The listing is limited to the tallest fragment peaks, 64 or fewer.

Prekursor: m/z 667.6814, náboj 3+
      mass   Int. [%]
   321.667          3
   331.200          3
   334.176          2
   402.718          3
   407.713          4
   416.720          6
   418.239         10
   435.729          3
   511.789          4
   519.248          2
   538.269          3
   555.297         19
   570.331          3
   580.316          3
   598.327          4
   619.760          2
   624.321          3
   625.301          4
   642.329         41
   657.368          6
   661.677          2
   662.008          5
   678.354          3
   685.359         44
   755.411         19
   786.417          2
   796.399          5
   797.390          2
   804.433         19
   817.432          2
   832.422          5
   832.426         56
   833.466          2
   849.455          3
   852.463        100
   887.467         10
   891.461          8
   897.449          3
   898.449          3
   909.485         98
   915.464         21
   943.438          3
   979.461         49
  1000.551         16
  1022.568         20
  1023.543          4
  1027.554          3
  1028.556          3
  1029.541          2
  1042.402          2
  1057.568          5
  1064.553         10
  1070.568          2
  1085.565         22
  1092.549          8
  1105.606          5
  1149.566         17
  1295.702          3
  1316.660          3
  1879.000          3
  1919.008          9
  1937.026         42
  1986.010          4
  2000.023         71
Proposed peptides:
1. RPLGSSSFM(ox)IGPLSHSGVR [99%]
Mods: oxidation on M9 | Share of listed intensity explained: 72% | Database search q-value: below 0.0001 | Observed mass: 2000.022 Da
Ions assigned: 321.667 (y6(2+)), 334.176 (b7-H2O(2+)), 407.713 (b8-H2O(2+)), 416.720 (b8(2+)), 418.239 (y4), 511.789 (y10(2+)), 538.269 (y5-NH3), 555.297 (y5), 570.331 (a6), 580.316 (b6-H2O), 598.327 (b6), 624.321 (y6-H2O), 625.301 (y6-NH3), 642.329 (y6), 657.368 (a7), 661.677 (prec-H2O(3+)), 662.008 (prec-NH3(3+)), 685.359 (b7), 755.411 (y7), 804.433 (a8), 832.426 (b8), 852.463 (y8), 909.485 (y9), 915.464 (b9-CH4SO), 979.461 (b9), 1022.568 (y10), 1064.553 (a10), 1085.565 (b11-CH4SO), 1092.549 (b10), 1105.606 (y11-CH4SO), 1149.566 (b11), 1295.702 (b13-CH4SO), 1316.660 (y12)

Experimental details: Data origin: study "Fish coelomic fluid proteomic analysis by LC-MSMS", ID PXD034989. The sample was digested using trypsin. The measurements were made on timsTOF Pro.